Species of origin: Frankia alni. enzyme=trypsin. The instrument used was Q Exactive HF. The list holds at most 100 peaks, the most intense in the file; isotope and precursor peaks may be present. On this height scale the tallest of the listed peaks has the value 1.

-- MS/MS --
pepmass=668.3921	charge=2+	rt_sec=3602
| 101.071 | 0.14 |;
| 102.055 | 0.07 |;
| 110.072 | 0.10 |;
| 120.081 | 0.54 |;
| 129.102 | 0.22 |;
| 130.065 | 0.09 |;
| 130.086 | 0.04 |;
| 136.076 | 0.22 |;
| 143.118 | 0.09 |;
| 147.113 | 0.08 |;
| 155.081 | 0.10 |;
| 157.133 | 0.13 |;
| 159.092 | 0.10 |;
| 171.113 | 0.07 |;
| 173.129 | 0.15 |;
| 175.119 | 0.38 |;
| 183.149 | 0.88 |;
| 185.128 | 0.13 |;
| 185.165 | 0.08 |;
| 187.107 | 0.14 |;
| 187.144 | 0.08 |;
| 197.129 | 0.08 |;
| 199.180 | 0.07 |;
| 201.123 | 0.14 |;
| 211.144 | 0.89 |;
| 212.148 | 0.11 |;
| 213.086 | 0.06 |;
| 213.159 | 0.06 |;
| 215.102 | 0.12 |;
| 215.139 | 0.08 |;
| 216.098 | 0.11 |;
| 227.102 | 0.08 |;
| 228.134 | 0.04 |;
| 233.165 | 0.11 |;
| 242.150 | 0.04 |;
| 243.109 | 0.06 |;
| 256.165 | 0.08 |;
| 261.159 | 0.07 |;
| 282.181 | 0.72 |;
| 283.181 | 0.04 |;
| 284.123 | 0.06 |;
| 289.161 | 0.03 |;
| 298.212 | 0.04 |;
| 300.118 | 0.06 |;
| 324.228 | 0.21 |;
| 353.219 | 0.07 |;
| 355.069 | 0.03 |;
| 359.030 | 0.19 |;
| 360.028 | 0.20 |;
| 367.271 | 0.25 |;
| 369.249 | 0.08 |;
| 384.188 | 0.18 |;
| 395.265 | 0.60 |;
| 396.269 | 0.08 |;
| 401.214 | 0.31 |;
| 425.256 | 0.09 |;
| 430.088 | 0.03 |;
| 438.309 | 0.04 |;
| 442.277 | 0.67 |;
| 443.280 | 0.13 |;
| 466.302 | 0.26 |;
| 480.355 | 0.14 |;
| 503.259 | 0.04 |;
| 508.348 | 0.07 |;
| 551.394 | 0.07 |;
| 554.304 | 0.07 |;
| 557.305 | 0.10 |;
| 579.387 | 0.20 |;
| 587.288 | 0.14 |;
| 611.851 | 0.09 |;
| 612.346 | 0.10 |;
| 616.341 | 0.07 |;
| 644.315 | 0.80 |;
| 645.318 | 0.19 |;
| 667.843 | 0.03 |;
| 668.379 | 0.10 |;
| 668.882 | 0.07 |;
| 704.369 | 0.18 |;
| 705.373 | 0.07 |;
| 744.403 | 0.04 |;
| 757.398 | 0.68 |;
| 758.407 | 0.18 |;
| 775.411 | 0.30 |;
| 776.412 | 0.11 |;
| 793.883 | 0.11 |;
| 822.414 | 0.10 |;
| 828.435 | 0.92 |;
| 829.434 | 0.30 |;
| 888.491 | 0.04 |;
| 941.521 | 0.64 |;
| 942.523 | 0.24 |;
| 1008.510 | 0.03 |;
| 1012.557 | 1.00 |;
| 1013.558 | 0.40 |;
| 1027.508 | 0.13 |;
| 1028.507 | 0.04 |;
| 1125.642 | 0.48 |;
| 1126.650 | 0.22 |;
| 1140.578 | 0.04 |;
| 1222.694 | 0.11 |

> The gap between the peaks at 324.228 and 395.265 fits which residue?
The gap equals 71.037 and corresponds to alanine (A), which has a residue mass of 71.037.

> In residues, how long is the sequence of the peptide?
Number of residues: 12.

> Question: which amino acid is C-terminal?
R, that is, arginine.

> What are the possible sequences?
LPIALALGWPER 99%

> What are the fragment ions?
y1 (175.119); y3 (401.214); y4 (587.288); y5 (644.315); y6 (757.398); y7 (828.435); y8 (941.521); y9 (1012.557); y10 (1125.642); y11 (1222.694); y11++ (611.851); b2 (211.144); b3 (324.228); b4 (395.265); b5 (508.348); b6 (579.387); y3-NH3 (384.188); a2 (183.149); a4 (367.271); a5 (480.355); a6 (551.394); internal-LG-CO (143.118); internal-IA-CO (157.133); internal-LG (171.113); internal-IA (185.128); internal-PE (227.102); internal-ALG (242.150); internal-ALA (256.165); internal-PIA (282.181); internal-IAL (298.212); internal-IALA (369.249); internal-PIALA (466.302); immonium E (102.055); immonium W (159.092); b2 isotope (212.148); internal-PIA isotope (283.181); b4 isotope (396.269); y5 isotope (645.318); y6 isotope (758.407); y7 isotope (829.434); y8 isotope (942.523); y9 isotope (1013.558); y10 isotope (1126.650)

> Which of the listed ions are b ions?
b2, b3, b4, b5 and b6.

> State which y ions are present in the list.
y1, y3, y4, y5, y6, y7, y8, y9, y10 and y11.

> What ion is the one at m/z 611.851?
m/z 611.851 is assigned as y11++, that is, the last 11 residues (PIALALGWPER), charge 2+.

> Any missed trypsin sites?
It has none.